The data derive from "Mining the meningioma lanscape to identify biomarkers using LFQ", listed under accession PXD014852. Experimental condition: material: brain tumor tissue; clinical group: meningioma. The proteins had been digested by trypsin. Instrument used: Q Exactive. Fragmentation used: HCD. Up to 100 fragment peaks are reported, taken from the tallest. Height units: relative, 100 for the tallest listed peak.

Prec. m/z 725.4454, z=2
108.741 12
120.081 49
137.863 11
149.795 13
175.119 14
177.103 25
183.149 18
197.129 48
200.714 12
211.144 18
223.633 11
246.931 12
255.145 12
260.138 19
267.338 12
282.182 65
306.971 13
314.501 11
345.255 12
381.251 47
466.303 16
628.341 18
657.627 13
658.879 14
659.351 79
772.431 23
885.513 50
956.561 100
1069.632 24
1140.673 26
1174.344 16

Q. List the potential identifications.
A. VPLALALISVSNPR
Confidence: firm, 99%

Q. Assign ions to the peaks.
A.
175.119 → y1
659.351 → y6
772.431 → y7
885.513 → y8
956.561 → y9
1069.632 → y10
1140.673 → y11
197.129 → b2
381.251 → b4
255.145 → y2-NH3
183.149 → int. PL-CO
211.144 → int. PL
282.182 → int. PLA
466.303 → int. PLALA

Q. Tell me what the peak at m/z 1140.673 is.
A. You are looking at y11 at m/z 1140.673, which corresponds to the last 11 residues (ALALISVSNPR), charge 1+.